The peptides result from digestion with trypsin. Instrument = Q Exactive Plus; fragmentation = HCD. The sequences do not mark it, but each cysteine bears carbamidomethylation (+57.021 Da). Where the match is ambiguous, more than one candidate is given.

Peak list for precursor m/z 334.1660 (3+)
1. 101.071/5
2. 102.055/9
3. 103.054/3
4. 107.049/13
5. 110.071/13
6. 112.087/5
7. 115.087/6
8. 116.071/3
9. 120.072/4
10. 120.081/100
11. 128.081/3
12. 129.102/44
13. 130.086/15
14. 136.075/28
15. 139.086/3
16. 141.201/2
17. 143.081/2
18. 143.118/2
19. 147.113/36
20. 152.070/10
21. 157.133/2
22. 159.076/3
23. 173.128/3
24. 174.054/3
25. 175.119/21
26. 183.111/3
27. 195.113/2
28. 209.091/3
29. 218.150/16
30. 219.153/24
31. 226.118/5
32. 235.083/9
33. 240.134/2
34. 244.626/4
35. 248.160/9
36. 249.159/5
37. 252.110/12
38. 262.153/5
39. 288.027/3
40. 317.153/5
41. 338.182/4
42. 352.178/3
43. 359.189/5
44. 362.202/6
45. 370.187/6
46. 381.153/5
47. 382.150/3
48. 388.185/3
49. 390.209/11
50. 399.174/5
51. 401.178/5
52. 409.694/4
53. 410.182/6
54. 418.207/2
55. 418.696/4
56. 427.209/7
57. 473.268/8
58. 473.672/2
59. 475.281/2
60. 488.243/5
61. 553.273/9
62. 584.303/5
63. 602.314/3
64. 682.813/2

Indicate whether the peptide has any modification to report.
Negative.

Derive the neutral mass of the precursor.
999.476 Da, which is the difference m/z − 1.00728 multiplied by 3.

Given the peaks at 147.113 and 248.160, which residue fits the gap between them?
Gap 101.047: threonine (T), residue mass 101.048.

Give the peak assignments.
101.07 (immonium Q), 102.06 (immonium E), 110.07 (immonium H), 116.07 (y2-NH3^2+), 120.08 (immonium F), 129.10 (y1-H2O), 130.09 (y1-NH3), 147.11 (y1), 226.12 (int(PQ)), 248.16 (y2), 359.19 (y3-NH3), 370.19 (y6^2+), 382.15 (b3-NH3), 399.17 (b3), 418.21 (y7-H2O^2+), 418.70 (y7-NH3^2+), 427.21 (y7^2+), 473.27 (y4), 584.30 (y5-H2O), 602.31 (y5)

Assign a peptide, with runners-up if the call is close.
FNHEPQTK [almost certain, 99%]

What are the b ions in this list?
b3.